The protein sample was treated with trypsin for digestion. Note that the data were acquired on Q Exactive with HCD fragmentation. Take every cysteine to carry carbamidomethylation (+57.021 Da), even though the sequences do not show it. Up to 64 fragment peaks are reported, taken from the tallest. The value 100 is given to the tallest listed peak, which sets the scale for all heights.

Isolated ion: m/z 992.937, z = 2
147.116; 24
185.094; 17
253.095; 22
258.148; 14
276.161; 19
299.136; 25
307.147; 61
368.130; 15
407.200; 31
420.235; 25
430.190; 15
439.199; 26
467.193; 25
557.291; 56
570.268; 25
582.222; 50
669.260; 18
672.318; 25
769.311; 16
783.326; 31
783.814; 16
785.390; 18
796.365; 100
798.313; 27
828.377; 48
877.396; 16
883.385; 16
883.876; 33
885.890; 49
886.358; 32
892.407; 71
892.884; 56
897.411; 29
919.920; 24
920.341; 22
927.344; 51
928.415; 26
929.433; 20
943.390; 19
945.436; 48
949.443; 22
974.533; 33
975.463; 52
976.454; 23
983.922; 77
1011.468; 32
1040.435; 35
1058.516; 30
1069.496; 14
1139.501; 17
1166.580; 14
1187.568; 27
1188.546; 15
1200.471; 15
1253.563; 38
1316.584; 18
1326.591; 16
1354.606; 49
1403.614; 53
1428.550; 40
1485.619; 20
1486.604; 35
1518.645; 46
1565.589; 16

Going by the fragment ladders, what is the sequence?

From precursor m/z 992.937 and charge 2+, the neutral mass comes to 1983.859 Da.

y ladder from the C-terminus, baseline water + proton = 19.018:
y1 147.116: +128.098 = K
y2 307.147: +160.031 = C(+57.02)
y3 420.235: +113.088 = L/I
y4 557.291: +137.056 = H
y5 672.318: +115.027 = D
y6 785.390: +113.072 = L/I
y7 945.436: +160.046 = C(+57.02)
y8 1058.516: +113.080 = L/I
y9 1187.568: +129.052 = E
How far from the last y ion to MH+? 797.30 = a stretch that the mass alone does not identify

From a start of one proton (1.007), the b ions read from the N-terminal end:
b 467.193: +466.186 = a stretch that the mass alone does not identify
b 582.222: +115.029 = D
b 669.260: +87.038 = S
b 798.313: +129.053 = E
b 927.344: +129.031 = E
b 1040.435: +113.091 = L/I
b 1200.471: +160.036 = C(+57.02)

Combined: {466.186}DSEELCLDHLCK. These steps give only the mass of each gap. Any L could be I.

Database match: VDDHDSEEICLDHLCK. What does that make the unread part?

VDDH weighs 466.181, for the gap of 466.186.
Its calculated mass is 1983.830 Da, and the precursor gives 1983.859.

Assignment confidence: secure, 99%
Peaks accounted for: 147.116 -> y1, 253.095 -> DH internal, 307.147 -> y2, 420.235 -> y3, 439.199 -> a4, 467.193 -> b4, 557.291 -> y4, 582.222 -> b5, 669.260 -> b6, 672.318 -> y5, 783.326 -> b13^2, 785.390 -> y6, 798.313 -> b7, 828.377 -> y13^2, 885.890 -> y14^2, 927.344 -> b8, 928.415 -> y7-NH3, 943.390 -> y15^2, 945.436 -> y7, 983.922 -> precursor-H2O^2, 1040.435 -> b9, 1058.516 -> y8, 1187.568 -> y9, 1200.471 -> b10, 1316.584 -> y10, 1403.614 -> y11, 1428.550 -> b12, 1518.645 -> y12, 1565.589 -> b13